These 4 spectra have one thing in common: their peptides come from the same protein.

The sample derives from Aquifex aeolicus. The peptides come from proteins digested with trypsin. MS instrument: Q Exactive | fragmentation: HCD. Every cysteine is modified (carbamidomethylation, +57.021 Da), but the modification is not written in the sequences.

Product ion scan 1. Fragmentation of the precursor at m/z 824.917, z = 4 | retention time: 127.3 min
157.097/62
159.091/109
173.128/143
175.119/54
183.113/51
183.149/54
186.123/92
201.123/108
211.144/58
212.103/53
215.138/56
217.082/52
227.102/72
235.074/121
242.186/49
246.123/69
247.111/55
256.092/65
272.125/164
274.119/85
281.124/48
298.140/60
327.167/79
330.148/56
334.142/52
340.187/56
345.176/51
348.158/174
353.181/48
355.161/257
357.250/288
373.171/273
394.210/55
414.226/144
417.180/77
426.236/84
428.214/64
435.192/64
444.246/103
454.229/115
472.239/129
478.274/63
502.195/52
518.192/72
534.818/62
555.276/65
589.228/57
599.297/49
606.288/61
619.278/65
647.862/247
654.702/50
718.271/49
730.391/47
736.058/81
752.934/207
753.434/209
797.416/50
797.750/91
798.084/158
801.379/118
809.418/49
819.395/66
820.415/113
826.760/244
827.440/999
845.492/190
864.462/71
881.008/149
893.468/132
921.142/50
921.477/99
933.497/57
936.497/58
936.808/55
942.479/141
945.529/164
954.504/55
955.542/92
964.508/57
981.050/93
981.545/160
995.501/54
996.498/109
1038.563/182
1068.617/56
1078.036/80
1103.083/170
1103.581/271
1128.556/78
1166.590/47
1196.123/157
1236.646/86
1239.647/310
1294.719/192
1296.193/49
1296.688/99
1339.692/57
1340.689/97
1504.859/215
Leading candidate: VGDTVM[+15.9949]SISWEDAEAGKPLPEIKPGNAMPLK, probability 0.99
Peak labels:
357.250  y3
730.391  y7
827.440  y8
414.226  y8++
955.542  y9
478.274  y9++
1068.617  y10
534.818  y10++
1294.719  y12
647.862  y12++
1504.859  y14
752.934  y14++
845.492  y16++
881.008  y17++
945.529  y18++
981.050  y19++
1038.563  y20++
1103.083  y21++
1196.123  y22++
797.750  y22+++
1239.647  y23++
826.760  y23+++
1296.193  y24++
864.462  y24+++
1339.692  y25++
893.468  y25+++
942.479  y26+++
157.097  b2
272.125  b3
373.171  b4
472.239  b5
619.278  b6
819.395  b8
242.186  y2-H2O
355.161  b4-H2O
454.229  b5-H2O
555.276  b6-CH4SO
801.379  b8-H2O
345.176  a4
444.246  a5
820.415  parent-H2O++++
173.128  internal-TV-CO
183.113  internal-TV-H2O
183.149  internal-PL-CO
186.123  internal-GK
201.123  internal-TV
211.144  internal-PL
217.082  internal-DT
227.102  internal-PE
235.074  internal-M[+15.9949]S
246.123  internal-SW-CO
247.111  internal-VM[+15.9949]
274.119  internal-SW
330.148  internal-TVM[+15.9949]-H2O
334.142  internal-VM[+15.9949]S
340.187  internal-LPE
348.158  internal-TVM[+15.9949]
435.192  internal-TVM[+15.9949]S
502.195  internal-WEDA
518.192  internal-SWED
159.091  Imm-W
753.434  y14++ 13C
798.084  y22+++ 13C
981.545  y19++ 13C
1103.581  y21++ 13C
1296.688  y24++ 13C

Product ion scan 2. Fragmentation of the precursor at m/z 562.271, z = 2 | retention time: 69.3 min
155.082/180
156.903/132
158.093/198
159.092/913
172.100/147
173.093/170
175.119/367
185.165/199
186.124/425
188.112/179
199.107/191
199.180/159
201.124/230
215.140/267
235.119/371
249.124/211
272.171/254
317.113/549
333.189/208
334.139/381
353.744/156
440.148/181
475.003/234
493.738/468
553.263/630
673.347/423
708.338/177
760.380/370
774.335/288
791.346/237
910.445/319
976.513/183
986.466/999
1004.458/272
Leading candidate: HPESPWGWK, probability 0.99
Peak labels:
333.189  y2
673.347  y5
760.380  y6
986.466  y8
493.738  y8++
235.119  b2
791.346  b7
553.263  parent-H2O++
159.092  Imm-W

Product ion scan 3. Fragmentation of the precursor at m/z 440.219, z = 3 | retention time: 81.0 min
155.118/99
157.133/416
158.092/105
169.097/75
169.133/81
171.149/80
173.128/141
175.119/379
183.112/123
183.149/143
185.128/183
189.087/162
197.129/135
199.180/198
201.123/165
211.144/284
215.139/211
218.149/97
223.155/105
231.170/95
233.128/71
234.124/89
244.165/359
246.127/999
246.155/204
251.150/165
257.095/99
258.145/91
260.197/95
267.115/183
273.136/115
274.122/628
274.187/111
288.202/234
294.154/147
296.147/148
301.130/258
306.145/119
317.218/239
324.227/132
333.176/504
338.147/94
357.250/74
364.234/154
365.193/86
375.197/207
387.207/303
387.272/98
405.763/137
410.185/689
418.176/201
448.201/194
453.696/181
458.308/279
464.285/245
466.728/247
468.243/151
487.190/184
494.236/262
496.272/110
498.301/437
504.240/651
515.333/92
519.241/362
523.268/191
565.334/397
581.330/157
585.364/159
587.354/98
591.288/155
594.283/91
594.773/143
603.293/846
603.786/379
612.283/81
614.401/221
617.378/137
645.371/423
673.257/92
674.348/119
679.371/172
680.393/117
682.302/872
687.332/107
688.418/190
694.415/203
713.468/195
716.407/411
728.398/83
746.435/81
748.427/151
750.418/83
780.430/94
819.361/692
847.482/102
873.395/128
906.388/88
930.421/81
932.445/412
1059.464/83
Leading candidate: ICLLHYADGEK, probability 0.99
Peak labels:
333.176  y3
448.201  y4
519.241  y5
682.302  y6
819.361  y7
410.185  y7++
932.445  y8
466.728  y8++
523.268  y9++
274.122  b2
387.207  b3
258.145  y2-H2O
594.283  y10-H2O++
594.773  y10-NH3++
246.127  a2
364.234  internal-LLH
487.190  internal-HYAD

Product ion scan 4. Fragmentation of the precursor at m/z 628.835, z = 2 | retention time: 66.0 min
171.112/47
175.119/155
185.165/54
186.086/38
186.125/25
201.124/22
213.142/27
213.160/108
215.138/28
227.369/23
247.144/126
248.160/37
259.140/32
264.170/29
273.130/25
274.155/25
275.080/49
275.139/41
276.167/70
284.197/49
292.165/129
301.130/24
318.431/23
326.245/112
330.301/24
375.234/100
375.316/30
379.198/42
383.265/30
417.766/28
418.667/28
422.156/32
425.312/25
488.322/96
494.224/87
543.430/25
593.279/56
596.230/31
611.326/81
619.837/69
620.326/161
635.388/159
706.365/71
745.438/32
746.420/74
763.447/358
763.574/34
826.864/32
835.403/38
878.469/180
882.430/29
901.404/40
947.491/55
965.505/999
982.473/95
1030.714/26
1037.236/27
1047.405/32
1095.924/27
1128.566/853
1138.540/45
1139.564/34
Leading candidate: KYSDQFIVTR, probability 0.99
Peak labels:
175.119  y1
276.167  y2
375.234  y3
488.322  y4
635.388  y5
763.447  y6
878.469  y7
965.505  y8
1128.566  y9
292.165  b2
379.198  b3
494.224  b4
882.430  b7
259.140  y2-NH3
745.438  y6-H2O
746.420  y6-NH3
947.491  y8-H2O
274.155  b2-H2O
275.139  b2-NH3
264.170  a2
619.837  parent-H2O++
620.326  parent-NH3++
185.165  internal-IV-CO
201.124  internal-VT
213.160  internal-IV

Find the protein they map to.
Large ribosomal subunit protein uL2 (rplB, O66434).

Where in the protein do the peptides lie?
ICLLHYADGEK (107-117), VGDTVMSISWEDAEAGKPLPEIKPGNAMPLK (128-158), HPESPWGWK (270-278), KYSDQFIVTR (289-298).

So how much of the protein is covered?
They account for 61 of the protein's 304 residues (20%).